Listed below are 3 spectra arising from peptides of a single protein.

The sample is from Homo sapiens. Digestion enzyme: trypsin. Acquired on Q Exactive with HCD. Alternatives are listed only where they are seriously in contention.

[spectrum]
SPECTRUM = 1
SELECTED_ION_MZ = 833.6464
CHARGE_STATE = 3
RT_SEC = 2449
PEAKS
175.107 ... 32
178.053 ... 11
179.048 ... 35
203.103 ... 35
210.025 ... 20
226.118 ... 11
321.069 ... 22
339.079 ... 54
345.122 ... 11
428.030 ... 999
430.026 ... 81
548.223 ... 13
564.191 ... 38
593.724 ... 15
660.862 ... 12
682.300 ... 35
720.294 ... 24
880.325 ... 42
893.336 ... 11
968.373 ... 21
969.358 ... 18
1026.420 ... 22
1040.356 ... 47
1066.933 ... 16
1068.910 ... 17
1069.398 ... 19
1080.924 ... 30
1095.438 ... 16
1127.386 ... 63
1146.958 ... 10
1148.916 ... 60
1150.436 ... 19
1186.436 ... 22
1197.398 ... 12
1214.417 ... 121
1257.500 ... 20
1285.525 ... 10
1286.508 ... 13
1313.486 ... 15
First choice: TTYC[Carbamidomethyl]RPSC[Carbamidomethyl]C[Carbamidomethyl]VSSC[Carbamidomethyl]C[Carbamidomethyl]RPQC[Carbamidomethyl]C[Carbamidomethyl]
Assignment confidence: 0.98
Marked peaks: 1214.417 y9, 1127.386 y8, 1148.916 y17++, 339.079 y2, 1040.356 y7, 880.325 y6, 564.191 y4, 203.103 b2, 682.300 b5, 179.048 y1, 175.107 a2, 1080.924 b17++, 720.294 y5, 1026.420 b8, 321.069 y2-H2O, 1186.436 b9, 968.373 b15++, 1313.486 y10, 593.724 b9++, 1197.398 y9-NH3, 345.122 internal PSC[Carbamidomethyl], 1285.525 b10

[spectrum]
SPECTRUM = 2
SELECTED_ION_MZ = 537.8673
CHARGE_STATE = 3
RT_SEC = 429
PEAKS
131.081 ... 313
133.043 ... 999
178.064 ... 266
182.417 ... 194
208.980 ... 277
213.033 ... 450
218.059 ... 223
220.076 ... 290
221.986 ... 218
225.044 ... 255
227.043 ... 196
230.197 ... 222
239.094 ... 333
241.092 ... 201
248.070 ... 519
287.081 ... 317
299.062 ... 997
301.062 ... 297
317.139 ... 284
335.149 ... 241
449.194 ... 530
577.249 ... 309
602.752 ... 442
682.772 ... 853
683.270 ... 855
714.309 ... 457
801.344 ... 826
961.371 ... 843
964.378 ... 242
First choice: SC[Carbamidomethyl]C[Carbamidomethyl]GSVC[Carbamidomethyl]SHQGC[Carbamidomethyl]GR
Assignment confidence: 0.99
Marked peaks: 133.043 imm. C(cam), 683.270 y12++ isotope, 682.772 y12++, 961.371 y8, 801.344 y7, 449.194 y4, 248.070 b2, 714.309 y6, 602.752 y11++, 577.249 y5, 220.076 a2, 218.059 internal C[Carbamidomethyl]G

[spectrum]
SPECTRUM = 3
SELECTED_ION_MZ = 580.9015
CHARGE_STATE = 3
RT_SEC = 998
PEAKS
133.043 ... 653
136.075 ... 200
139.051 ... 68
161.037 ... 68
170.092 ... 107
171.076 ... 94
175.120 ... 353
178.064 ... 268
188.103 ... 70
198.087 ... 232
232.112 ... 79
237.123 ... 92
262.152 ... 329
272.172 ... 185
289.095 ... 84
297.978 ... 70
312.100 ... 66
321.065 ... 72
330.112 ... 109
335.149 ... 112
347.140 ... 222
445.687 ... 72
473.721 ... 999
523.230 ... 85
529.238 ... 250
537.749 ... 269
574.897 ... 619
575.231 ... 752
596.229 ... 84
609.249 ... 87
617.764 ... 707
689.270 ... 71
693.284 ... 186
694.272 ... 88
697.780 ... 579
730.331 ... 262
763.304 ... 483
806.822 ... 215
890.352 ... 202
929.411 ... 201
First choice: QSMC[Carbamidomethyl]C[Carbamidomethyl]QPTC[Carbamidomethyl]C[Carbamidomethyl]RPR
Assignment confidence: 0.99
Marked peaks: 473.721 y7++, 575.231 prec-NH3+++, 617.764 y9++, 133.043 imm. C(cam), 574.897 prec-H2O+++, 697.780 y10++, 763.304 y11++, 175.120 y1, 537.749 y8++, 529.238 y8-NH3++, 198.087 b2-H2O, 347.140 b3, 806.822 y12++, 929.411 y7-NH3, 272.172 y2, 330.112 b3-NH3, 609.249 y9-NH3++, 289.095 internal C[Carbamidomethyl]Q, 689.270 y10-NH3++, 188.103 a2

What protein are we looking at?
Keratin-associated protein 4-11 (KRTAP4-11, Q9BYQ6).

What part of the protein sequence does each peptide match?
SCCGSVCSHQGCGR (4-17), TTYCRPSCCVSSCCRPQCC (37-55), QSMCCQPTCCRPR (91-103).

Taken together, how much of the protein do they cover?
46 of 195 amino acid residues (24%).